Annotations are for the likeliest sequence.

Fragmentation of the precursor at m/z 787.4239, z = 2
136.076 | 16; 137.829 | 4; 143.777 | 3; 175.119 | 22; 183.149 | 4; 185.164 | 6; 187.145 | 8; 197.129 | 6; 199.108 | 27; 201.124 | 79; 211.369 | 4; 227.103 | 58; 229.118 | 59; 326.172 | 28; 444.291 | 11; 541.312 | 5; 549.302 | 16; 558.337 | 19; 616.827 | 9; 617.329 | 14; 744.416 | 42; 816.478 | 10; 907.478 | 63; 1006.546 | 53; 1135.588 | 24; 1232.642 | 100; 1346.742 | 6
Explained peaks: 175.119: y(1); 444.291: y(4); 558.337: y(5); 744.416: y(6); 907.478: y(7); 1006.546: y(8); 1135.588: y(9); 1232.642: y(10); 616.827: y(10)(2+); 229.118: b(2); 541.312: y(5)-NH3; 201.124: a(2); 199.108: internal PE-CO; 227.103: internal PE; 326.172: internal PEV; 136.076: imm Y; 617.329: y(10)(2+) iso1
Rank 1: DILPEVYWNGLVR
Certainty: 0.99
Chemical formula: C74H112N18O20 | Calculated monoisotopic mass: 1572.8300 Da | Mass error: +2.0 ppm | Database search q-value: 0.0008 | Order taken from the database: D1-I2, G10-V12

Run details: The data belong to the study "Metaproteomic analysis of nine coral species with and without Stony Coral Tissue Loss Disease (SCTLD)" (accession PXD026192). The sample: organism: Pseudodiploria strigosa; material: coral nubbin (tissue with skeleton). Proteolysis: trypsin. Instrument for these spectra: Orbitrap Fusion Lumos.